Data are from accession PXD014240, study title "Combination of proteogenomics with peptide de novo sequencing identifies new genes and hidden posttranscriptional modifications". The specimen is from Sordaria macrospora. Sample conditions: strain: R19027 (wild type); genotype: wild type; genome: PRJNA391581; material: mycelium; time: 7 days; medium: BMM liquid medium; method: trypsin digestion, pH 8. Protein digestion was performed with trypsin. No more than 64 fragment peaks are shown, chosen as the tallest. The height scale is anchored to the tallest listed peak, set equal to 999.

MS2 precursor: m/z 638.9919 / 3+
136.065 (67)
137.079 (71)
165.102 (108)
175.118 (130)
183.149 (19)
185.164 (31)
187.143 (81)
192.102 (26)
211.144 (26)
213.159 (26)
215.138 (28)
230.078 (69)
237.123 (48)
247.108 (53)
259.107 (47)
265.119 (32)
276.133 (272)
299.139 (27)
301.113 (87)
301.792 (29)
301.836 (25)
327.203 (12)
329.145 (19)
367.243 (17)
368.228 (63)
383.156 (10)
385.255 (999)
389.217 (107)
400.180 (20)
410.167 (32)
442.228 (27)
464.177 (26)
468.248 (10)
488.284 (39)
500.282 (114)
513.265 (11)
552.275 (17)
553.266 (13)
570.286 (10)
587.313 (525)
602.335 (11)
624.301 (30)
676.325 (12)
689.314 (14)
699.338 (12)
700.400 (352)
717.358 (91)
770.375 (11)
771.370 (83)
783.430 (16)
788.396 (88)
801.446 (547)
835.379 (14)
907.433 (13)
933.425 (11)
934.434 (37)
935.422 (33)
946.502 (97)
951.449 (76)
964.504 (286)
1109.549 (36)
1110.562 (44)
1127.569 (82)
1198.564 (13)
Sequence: FQLVNDAYYTLSDPLR [confident, 99%]
Calculated mass: 1913.9523 Da
Mass error: +0.8 ppm
Source protein: J domain-containing protein (SMACR_05979, A0A8S8ZX91)
Location: 54-69
Species: Sordaria macrospora
Measured neutral mass: 1913.954 Da
Interpreted peaks: y1 at 175.118; y3 at 385.255; y4 at 500.282; y5 at 587.313; y6 at 700.400; y7 at 801.446; y8 at 964.504; y9 at 1127.569; b2 at 276.133; b3 at 389.217; b4 at 488.284; b5 at 602.335; b6 at 717.358; b7 at 788.396; b8 at 951.449; y3-H2O at 367.243; y3-NH3 at 368.228; y5-NH3 at 570.286; y7-H2O at 783.430; y8-H2O at 946.502; y9-H2O at 1109.549; b2-NH3 at 259.107; b6-H2O at 699.338; b7-H2O at 770.375; b7-NH3 at 771.370; b8-NH3 at 934.434; PL-CO internal at 183.149; LV-CO internal at 185.164; TL-CO internal at 187.143; PL internal at 211.144; LV internal at 213.159; TL internal at 215.138; ND internal at 230.078; YT-CO internal at 237.123; YT-H2O internal at 247.108; YT internal at 265.119; NDA internal at 301.113; LVN internal at 327.203; VND internal at 329.145; VNDA internal at 400.180; LVND internal at 442.228; NDAY internal at 464.177; y9-H2O isotope at 1110.562